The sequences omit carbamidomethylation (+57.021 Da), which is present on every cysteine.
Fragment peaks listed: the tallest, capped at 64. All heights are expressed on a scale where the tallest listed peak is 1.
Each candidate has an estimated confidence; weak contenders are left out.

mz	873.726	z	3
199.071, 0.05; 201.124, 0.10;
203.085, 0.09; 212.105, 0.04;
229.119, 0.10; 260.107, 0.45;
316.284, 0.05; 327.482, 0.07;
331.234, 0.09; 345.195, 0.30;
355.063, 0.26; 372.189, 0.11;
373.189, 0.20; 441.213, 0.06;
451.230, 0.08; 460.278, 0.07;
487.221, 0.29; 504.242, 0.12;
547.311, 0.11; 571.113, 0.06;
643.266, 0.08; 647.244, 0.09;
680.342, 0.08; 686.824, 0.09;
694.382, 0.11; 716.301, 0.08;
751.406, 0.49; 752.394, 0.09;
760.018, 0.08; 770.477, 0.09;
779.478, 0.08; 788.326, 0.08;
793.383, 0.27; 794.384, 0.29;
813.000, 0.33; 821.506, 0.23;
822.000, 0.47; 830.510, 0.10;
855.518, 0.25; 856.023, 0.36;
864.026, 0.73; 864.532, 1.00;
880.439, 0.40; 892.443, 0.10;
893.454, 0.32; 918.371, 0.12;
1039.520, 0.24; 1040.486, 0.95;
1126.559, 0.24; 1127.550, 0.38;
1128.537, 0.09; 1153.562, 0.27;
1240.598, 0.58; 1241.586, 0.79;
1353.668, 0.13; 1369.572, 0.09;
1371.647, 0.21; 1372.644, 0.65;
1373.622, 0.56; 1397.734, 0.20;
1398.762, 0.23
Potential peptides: {"[Gln->pyro-Glu]-QFLDCSTTQSDLSLCEGFSEALK": "firm, 99%"}
Molecular formula: C111H171N27O42S2
Calculated monoisotopic mass: 2618.1516 Da
Backbone bonds with an ion: 13 of 22
Neutral mass: 2618.156 Da
Residues whose order the peaks leave open: Q1-L3, S6-D11, A21-K23
Peak labels:
199.071, 0.05 none; 201.124, 0.10 none;
203.085, 0.09 none; 212.105, 0.04 none;
229.119, 0.10 none; 260.107, 0.45 none;
316.284, 0.05 none; 327.482, 0.07 none;
331.234, 0.09 y3+; 345.195, 0.30 none;
355.063, 0.26 none; 372.189, 0.11 b3+;
373.189, 0.20 none; 441.213, 0.06 none;
451.230, 0.08 none; 460.278, 0.07 y4+;
487.221, 0.29 b4+; 504.242, 0.12 none;
547.311, 0.11 y5+; 571.113, 0.06 none;
643.266, 0.08 none; 647.244, 0.09 b5+;
680.342, 0.08 none; 686.824, 0.09 none;
694.382, 0.11 y6+; 716.301, 0.08 none;
751.406, 0.49 y7+; 752.394, 0.09 none;
760.018, 0.08 none; 770.477, 0.09 none;
779.478, 0.08 none; 788.326, 0.08 none;
793.383, 0.27 none; 794.384, 0.29 none;
813.000, 0.33 none; 821.506, 0.23 none;
822.000, 0.47 none; 830.510, 0.10 none;
855.518, 0.25 none; 856.023, 0.36 none;
864.026, 0.73 none; 864.532, 1.00 none;
880.439, 0.40 y8+; 892.443, 0.10 none;
893.454, 0.32 none; 918.371, 0.12 b8-H2O+;
1039.520, 0.24 none; 1040.486, 0.95 y9+;
1126.559, 0.24 none; 1127.550, 0.38 none;
1128.537, 0.09 none; 1153.562, 0.27 y10+;
1240.598, 0.58 y11+; 1241.586, 0.79 none;
1353.668, 0.13 y12+; 1369.572, 0.09 none;
1371.647, 0.21 none; 1372.644, 0.65 none;
1373.622, 0.56 none; 1397.734, 0.20 none;
1398.762, 0.23 none

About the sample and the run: The sample was prepared from Homo sapiens. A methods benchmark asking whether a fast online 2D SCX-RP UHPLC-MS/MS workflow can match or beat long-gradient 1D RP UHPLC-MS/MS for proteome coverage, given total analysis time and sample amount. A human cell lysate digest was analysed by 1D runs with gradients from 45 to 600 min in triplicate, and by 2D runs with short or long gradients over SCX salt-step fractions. Conditions of this sample: run type: fraction series; material: cell lysate tryptic digest; method: 2D SCX-RP UHPLC-MS/MS, long gradients; fraction: SCX 5 mM salt step. Peptides were generated by digestion with trypsin. Fragmentation was done with HCD.